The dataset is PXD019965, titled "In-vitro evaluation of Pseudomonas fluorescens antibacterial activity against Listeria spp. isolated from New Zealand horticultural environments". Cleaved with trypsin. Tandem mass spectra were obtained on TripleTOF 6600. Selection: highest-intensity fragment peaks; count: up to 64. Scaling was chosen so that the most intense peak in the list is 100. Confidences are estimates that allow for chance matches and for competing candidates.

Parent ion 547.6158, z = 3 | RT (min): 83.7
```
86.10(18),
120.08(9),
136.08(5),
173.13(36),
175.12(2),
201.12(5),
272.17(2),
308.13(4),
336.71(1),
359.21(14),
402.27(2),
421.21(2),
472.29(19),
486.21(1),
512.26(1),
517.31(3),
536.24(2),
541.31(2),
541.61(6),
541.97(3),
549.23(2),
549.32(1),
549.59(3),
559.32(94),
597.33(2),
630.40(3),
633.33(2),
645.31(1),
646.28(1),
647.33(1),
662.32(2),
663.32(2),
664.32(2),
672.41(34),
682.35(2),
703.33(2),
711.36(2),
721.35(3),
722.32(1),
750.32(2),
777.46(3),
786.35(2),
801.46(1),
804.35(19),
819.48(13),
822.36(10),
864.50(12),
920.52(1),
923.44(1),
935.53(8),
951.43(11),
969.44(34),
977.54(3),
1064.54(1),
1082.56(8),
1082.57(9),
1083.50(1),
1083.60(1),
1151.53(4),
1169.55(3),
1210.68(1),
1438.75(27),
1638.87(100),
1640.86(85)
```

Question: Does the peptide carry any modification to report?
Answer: No modification to report.

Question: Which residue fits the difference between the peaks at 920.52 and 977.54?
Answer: The match is glycine (G): gap 57.02, residue mass 57.02.

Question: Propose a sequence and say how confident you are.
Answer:
1) SGYLDQGTFLSLSPR (99%)

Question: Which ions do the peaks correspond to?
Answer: 175.12 is y1, 272.17 is y2, 359.21 is y3, 472.29 is y4, 559.32 is y5, 672.41 is y6, 336.71 is y6++, 819.48 is y7, 920.52 is y8, 977.54 is y9, 308.13 is b3, 421.21 is b4, 536.24 is b5, 822.36 is b8, 969.44 is b9, 1169.55 is b11, 541.31 is y5-H2O, 801.46 is y7-H2O, 646.28 is b6-H2O, 804.35 is b8-H2O, 951.43 is b9-H2O, 1151.53 is b11-H2O, 541.61 is precursor-H2O+++, 173.13 is int. LS-CO, 201.12 is int. LS, 86.10 is Imm-L/I, 120.08 is Imm-F, 136.08 is Imm-Y